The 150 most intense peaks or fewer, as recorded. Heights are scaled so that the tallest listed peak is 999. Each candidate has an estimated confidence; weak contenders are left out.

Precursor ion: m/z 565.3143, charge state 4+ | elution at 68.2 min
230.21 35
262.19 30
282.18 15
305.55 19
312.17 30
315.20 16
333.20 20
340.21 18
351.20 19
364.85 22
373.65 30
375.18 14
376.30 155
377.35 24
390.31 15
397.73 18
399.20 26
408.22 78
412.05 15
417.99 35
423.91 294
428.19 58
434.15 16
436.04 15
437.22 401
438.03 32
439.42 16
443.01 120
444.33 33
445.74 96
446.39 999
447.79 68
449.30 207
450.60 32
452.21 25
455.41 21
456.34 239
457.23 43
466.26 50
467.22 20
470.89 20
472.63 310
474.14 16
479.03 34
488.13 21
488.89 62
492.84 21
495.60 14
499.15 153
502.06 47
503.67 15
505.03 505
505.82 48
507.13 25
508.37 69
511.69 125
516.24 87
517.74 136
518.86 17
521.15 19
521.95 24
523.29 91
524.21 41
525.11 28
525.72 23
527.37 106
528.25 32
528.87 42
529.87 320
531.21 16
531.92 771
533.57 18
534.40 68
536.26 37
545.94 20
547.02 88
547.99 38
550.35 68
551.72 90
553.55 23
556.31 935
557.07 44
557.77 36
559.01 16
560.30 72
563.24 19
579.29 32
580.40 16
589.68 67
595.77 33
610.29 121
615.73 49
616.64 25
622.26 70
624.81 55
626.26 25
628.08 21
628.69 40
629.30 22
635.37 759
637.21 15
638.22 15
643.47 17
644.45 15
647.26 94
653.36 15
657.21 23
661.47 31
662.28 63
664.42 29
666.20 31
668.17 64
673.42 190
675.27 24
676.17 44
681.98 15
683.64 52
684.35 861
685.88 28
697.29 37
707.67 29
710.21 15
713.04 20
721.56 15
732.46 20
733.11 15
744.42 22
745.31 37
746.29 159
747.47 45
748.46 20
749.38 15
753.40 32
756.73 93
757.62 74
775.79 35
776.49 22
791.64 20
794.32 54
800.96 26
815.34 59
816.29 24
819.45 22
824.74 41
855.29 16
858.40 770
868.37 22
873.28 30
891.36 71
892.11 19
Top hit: (tmt)-GSVSSVS(ph)PK(tmt)PPSSFK(tmt)
Est. probability: 98%
Alternative assignments: none close
Chemical formula: C90[13C]12H168N20[15N]3O31P | Observed mass: 2257.228 Da | Stretches of unproven order: G1-S4, P8-K9
Annotation: y1 376.30, y2 523.29, y3 610.29, y4 697.29, y5 794.32, y6 891.36, y6²⁺ 446.39, y8²⁺ 673.42, y8³⁺ 449.30, y9²⁺ 756.73, y9³⁺ 505.03, b4 560.30, b5 647.26, b6 746.29, b9²⁺ 684.35, b9-H3PO4²⁺ 635.37, y1 iso1 377.35, y2 iso1 524.21, b6 iso1 747.47

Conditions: Sample from Homo sapiens. Conditions of this sample: strain: HEK293T; material: cells; extract: phosphopeptide enrichment (Fe-NTA); fraction: 1. The enzyme used for digestion was trypsin. Instrument used: Orbitrap Fusion Lumos. Fragmentation used: CID. MS2 resolution: low (0.5 m/z tolerance).